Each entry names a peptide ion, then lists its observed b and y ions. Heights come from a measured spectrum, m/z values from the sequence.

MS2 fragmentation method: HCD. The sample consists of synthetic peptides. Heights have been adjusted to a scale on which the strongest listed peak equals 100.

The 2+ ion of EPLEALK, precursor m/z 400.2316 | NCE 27
147.113 = 64 y1
260.197 = 42 y2
287.184 = 13 y5 2+
331.234 = 95 y3
335.710 = 29 y6 2+
340.187 = 1 b3
460.277 = 100 y4
573.361 = 92 y5
670.413 = 4 y6

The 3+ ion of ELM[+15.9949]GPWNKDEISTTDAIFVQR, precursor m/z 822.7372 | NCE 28
175.119 = 19 y1
243.134 = 11 b2
303.178 = 18 y2
390.169 = 11 b3
402.246 = 28 y3
525.783 = 1 y9 2+
544.244 = 8 b5
549.314 = 100 y4
608.769 = 21 b10 2+
662.398 = 61 y5
665.311 = 9 b11 2+
708.827 = 6 b12 2+
730.323 = 7 b6
733.436 = 60 y6
759.351 = 2 b13 2+
811.923 = 2 y14 2+
844.366 = 5 b7
848.462 = 82 y7
867.388 = 5 b15 2+
902.907 = 4 b16 2+
949.510 = 65 y8
972.461 = 2 b8
1010.510 = 6 y17 2+
1039.021 = 9 y18 2+
1050.558 = 41 y9
1087.488 = 10 b9
1112.539 = 7 y19 2+
1137.590 = 65 y10
1216.530 = 38 b10
1250.674 = 6 y11
1329.614 = 17 b11
1416.646 = 2 b12

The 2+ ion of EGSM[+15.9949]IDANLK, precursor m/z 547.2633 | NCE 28
147.113 = 16 y1
187.071 = 3 b2
260.197 = 12 y2
274.103 = 3 b3
374.240 = 12 y3
410.715 = 15 y7 2+
421.139 = 4 b4
445.277 = 23 y4
454.231 = 20 y8 2+
482.742 = 4 y9 2+
534.223 = 2 b5
560.304 = 100 y5
673.388 = 63 y6
820.423 = 9 y7
907.455 = 6 y8
964.477 = 3 y9

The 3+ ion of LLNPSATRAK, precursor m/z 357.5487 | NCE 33
147.113 = 19 y1
218.150 = 4 y2
227.175 = 12 b2
238.153 = 2 y4 2+
273.672 = 1 y5 2+
317.188 = 4 y6 2+
341.218 = 3 b3
365.714 = 45 y7 2+
374.251 = 4 y3
422.735 = 3 y8 2+
475.299 = 21 y4
546.336 = 51 y5
633.368 = 100 y6
730.421 = 54 y7
844.464 = 1 y8

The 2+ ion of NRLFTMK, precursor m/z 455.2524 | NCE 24
147.113 = 73 y1
271.151 = 7 b2
278.153 = 27 y2
316.679 = 7 b5 2+
379.201 = 13 y3
384.235 = 6 b3
398.231 = 1 y6 2+
526.269 = 6 y4
531.304 = 23 b4
632.352 = 74 b5
639.353 = 9 y5
763.392 = 100 b6